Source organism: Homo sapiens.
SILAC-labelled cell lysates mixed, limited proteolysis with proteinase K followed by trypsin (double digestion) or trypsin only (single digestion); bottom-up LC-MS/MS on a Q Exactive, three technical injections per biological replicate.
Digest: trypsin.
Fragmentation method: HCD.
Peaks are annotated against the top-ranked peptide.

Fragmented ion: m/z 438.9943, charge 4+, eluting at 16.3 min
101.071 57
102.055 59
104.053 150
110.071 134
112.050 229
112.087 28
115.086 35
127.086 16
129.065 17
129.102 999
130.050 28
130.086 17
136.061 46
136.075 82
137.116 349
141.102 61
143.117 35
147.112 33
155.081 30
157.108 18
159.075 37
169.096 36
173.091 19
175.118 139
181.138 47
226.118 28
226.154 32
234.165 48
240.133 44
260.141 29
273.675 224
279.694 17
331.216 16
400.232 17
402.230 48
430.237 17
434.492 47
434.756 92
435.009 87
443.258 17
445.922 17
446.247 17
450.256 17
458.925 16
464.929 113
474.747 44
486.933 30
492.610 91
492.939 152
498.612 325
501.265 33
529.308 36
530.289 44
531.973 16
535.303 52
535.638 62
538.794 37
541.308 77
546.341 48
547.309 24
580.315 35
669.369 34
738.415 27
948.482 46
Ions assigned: [(175.118, "y1 +R"), (331.216, "y2 +R"), (546.341, "y4 +SK"), (273.675, "y4++"), (547.309, "y8++"), (445.922, "y10+++ +NK"), (464.929, "y11+++ +G"), (498.612, "y12+++ +T"), (541.308, "y13+++ +K"), (260.141, "b2 +MK"), (157.108, "y1-H2O"), (538.794, "y8-NH3++"), (738.415, "y12-H2O++"), (434.492, "precursor-H2O++++"), (104.053, "immonium M"), (112.087, "immonium R-NH3"), (136.075, "immonium Y")]
Suggested sequence: MKTGNKIRYN(+0.98)SKRR
How sure: probable, 95%
Close rivals: n/a
Monoisotopic mass: 1751.9577 Da | Observed mass: 1751.948 Da | Residues the ladder does not order: N5-K6, I7-N10, S11-K12